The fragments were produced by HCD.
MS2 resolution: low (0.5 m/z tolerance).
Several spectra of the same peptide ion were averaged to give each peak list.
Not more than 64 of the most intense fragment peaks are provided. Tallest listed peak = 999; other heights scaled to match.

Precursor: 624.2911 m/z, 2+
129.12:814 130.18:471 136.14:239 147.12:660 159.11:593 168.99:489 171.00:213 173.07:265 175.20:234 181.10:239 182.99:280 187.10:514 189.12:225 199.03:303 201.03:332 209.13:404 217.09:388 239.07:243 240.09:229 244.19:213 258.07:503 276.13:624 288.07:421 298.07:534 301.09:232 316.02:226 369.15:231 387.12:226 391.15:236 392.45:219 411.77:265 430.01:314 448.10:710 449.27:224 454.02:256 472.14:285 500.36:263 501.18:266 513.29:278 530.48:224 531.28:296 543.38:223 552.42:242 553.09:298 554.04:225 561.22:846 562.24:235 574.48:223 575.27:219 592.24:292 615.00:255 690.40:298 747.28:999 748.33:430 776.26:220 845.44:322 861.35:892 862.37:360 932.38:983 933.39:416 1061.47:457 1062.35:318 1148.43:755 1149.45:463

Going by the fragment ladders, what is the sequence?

The precursor m/z of 624.2911 at charge 2+ translates to a neutral mass of 1246.568 Da.

With water plus a proton (19.018) as the starting point, the y ladder from the C-terminus reads:
y1 147.12: +128.10 = K/Q
y2 276.13: +129.01 = E
y3 391.15: +115.02 = D
y4 448.10: +56.95 = G
y5 561.22: +113.12 = L/I
y6 690.40: +129.18 = E
y7 747.28: +56.88 = G
y8 861.35: +114.07 = N
y9 932.38: +71.03 = A
y10 1061.47: +129.09 = E
y11 1148.43: +86.96 = S
Going from the last y ion to the whole peptide (MH+): 99.14 = V

b series | from N-terminus | start H+ (1.007):
b? 187.10: +186.09 = a mass that would fit W, or A + D, or E + G, or S + V
b? 316.02: +128.92 = E
b? 387.12: +71.10 = A
b? 501.18: +114.06 = N

Match = VSEANGELGDEK, mass (calc.) = 1246.568 Da. The steps do not tell L from I or K from Q, so the letters chosen there are not shown by the ladders.

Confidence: firm, 99%
Peaks accounted for: 747.28: y7 | 932.38: y9 | 861.35: y8 | 561.22: y5 | 129.12: y1-H2O | 1148.43: y11 | 448.10: y4 | 147.12: y1 | 276.13: y2 | 159.11: a2 | 298.07: b3-H2O | 187.10: b2 | 168.99: b2-H2O | 1149.45: y11 M+1 | 1061.47: y10 | 748.33: y7 M+1 | 288.07: a3 | 933.39: y9 M+1 | 862.37: y8 M+1 | 1062.35: y10 M+1 | 690.40: y6 | 531.28: y10^2 | 501.18: b5 | 391.15: y3 | 562.24: y5 M+1 | 369.15: b4-H2O | 387.12: b4 | 316.02: b3 | 449.27: y4 M+1